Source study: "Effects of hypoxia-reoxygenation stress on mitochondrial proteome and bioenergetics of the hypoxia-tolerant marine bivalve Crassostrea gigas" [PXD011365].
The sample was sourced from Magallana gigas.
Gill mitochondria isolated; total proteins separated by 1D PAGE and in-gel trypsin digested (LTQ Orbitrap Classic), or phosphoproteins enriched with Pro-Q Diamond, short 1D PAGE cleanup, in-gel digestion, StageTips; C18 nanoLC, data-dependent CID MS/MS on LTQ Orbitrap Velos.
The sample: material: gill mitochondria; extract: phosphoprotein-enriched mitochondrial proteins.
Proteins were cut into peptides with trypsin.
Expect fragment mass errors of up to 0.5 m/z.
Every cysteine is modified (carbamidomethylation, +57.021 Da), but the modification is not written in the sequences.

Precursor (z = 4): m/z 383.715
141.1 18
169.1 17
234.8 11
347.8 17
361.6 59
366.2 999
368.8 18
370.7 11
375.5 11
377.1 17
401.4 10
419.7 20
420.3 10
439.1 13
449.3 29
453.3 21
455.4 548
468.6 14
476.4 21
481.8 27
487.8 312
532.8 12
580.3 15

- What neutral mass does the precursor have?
  Neutral mass = 4 × (m/z − 1.00728) = 1530.831 Da.

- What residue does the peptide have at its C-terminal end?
  Lysine [K].

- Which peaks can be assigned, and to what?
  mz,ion
476.4,y9 2+
455.4,y13 3+
487.8,y14 3+ +P

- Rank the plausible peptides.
  APGFAHLAALDHIAK
Match confidence: 0.99